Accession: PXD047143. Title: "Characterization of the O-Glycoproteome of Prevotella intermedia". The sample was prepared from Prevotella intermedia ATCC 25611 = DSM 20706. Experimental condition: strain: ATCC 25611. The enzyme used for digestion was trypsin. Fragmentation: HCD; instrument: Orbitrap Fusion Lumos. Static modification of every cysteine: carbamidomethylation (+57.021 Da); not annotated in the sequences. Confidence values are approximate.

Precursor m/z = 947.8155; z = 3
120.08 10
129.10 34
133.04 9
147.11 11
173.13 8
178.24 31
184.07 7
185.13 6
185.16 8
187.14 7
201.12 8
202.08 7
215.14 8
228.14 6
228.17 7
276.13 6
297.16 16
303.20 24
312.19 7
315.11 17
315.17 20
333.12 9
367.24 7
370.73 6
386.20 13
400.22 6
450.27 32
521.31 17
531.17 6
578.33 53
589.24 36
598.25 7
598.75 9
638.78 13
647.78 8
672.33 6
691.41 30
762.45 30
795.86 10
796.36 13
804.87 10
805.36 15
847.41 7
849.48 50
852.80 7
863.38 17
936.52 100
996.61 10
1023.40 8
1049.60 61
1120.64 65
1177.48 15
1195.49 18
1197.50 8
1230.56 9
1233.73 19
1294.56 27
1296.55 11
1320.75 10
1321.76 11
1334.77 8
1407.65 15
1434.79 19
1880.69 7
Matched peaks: y(1) (147.11) | y(3) (303.20) | y(4) (450.27) | y(5) (521.31) | y(6) (578.33) | y(7) (691.41) | y(8) (762.45) | y(9) (849.48) | y(10) (936.52) | y(11) (1049.60) | y(12) (1120.64) | y(13) (1233.73) | y(14) (1320.75) | y(15) (1434.79) | b(2) (228.17) | b(4) (400.22) | b(8) (863.38) | b(9) (1023.40) | b(11) (1195.49) | b(11)^2+ (598.25) | b(12) (1294.56) | b(12)^2+ (647.78) | b(13) (1407.65) | b(15)^2+ (804.87) | y(1)-18 (129.10) | b(11)-18 (1177.48) | b(11)-18^2+ (589.24) | b(12)-64 (1230.56) | b(12)-18^2+ (638.78) | b(15)-18^2+ (795.86) | b(15)-17^2+ (796.36) | internal-TV-28 (173.13) | internal-NS-18 (184.07) | internal-LA (185.13) | internal-TV (201.12) | internal-NS (202.08) | internal-IN (228.14) | internal-GAF (276.13) | internal-INS-18 (297.16) | internal-INS (315.17) | internal-QM(ox)G (333.12) | internal-NSLA (386.20) | Imm-F (120.08) | Imm-C(cam) (133.04) | b(11)^2+ 13C (598.75) | b(15)^2+ 13C (805.36) | y(14) 13C (1321.76)
Candidate sequences:
* VKGDQM(ox)GMCATVINSLALSSALGAFGVK	likely
* VKGDQMGM(ox)CATVINSLALSSALGAFGVK	long shot
From protein: Uridylate kinase (pyrH, A0A2A6EDY8)
Protein positions: 69-96